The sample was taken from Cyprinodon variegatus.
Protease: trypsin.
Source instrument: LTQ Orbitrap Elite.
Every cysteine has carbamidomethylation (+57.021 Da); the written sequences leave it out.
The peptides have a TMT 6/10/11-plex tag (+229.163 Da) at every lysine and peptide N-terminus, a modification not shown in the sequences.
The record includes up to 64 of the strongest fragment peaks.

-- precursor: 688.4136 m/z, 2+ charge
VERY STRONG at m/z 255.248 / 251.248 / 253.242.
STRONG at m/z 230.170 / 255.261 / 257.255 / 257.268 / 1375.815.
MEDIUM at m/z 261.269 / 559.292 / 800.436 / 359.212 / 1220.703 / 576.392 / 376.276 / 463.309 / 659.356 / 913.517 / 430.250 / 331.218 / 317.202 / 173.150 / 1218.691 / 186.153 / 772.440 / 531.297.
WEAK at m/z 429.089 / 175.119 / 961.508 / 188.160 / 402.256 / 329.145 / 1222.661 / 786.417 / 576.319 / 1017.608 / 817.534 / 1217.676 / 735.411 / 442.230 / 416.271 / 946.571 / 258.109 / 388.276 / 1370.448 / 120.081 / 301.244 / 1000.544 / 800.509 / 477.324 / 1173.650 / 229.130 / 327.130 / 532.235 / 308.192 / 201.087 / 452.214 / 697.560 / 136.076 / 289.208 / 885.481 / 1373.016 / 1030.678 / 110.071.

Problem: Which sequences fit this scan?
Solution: EAEQLLSK (confidence 98%)

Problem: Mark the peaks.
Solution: 230.17: cleaved tag; 1375.82: prec; 559.29: b3; 800.44: b5; 359.21: b1; 576.39: y3; 376.28: y1; 463.31: y2; 913.52: b6; 430.25: b2; 331.22: a1; 772.44: a5; 531.30: a3; 402.26: a2; 1017.61: y7; 817.53: y5; 946.57: y6; 1000.54: b7; 800.51: y5-NH3